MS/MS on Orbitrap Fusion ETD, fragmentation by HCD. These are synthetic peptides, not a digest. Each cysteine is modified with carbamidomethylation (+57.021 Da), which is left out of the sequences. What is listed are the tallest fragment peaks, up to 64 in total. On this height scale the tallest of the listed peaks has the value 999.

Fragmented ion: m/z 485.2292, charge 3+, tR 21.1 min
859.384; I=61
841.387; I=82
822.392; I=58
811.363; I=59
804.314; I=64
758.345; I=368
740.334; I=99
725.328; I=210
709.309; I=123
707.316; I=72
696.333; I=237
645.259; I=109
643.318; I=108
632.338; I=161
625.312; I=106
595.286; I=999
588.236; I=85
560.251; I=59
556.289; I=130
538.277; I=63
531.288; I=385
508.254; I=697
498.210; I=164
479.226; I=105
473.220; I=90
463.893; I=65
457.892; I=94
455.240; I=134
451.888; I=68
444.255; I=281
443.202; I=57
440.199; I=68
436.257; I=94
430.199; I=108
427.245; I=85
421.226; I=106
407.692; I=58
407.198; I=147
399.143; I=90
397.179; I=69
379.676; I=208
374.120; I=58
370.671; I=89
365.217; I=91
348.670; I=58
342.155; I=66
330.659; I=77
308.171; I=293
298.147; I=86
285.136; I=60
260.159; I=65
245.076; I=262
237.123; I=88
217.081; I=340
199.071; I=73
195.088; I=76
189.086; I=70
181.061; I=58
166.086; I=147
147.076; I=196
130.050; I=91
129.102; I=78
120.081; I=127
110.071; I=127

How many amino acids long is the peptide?
Length: 13 residues.

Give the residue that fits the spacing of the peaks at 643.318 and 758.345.
The distance between the peaks is 115.027, which fits the residue mass of aspartate (D), 115.027.

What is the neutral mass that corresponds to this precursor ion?
It is 1452.666 Da, since (m/z − 1.00728) × 3 gives that value.

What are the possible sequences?
1. LGHFTSDTSSRM[Oxidation]V (very strong, 99%)

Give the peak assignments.
- 110.071: imm(H)
- 120.081: imm(F)
- 189.086: int(TS)
- 195.088: int(GH)
- 199.071: int(DT-H2O)
- 217.081: int(DT)
- 285.136: int(HF)
- 298.147: y(5)++
- 308.171: b(3)
- 342.155: int(GHF)
- 348.670: y(6)++
- 370.671: b(7)-H2O++
- 379.676: b(7)++
- 397.179: y(7)-H2O++
- 421.226: y(3)
- 427.245: a(4)
- 430.199: b(8)++
- 443.202: int(GHFT)
- 444.255: y(4)-CH4SO
- 455.240: b(4)
- 463.893: parent-CH4SO+++
- 479.226: parent-H2O+++
- 508.254: y(4)
- 531.288: y(5)-CH4SO
- 538.277: b(5)-H2O
- 556.289: b(5)
- 595.286: y(5)
- 625.312: b(6)-H2O
- 632.338: y(6)-CH4SO
- 643.318: b(6)
- 696.333: y(6)
- 740.334: b(7)-H2O
- 758.345: b(7)
- 811.363: y(7)
- 841.387: b(8)-H2O
- 859.384: b(8)

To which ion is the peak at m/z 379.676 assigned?
The ion at m/z 379.676 is b(7)++, corresponding to the first 7 residues (LGHFTSD), charge 2+.

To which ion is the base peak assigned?
m/z: 595.286 | Ion: y(5) | Description: the last 5 residues (SSRMV), charge 1+

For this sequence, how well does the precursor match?
m/z calculated: 485.2295. Resulting error: -0.7 ppm.

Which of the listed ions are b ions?
b3, b4, b5, b6, b7 and b8.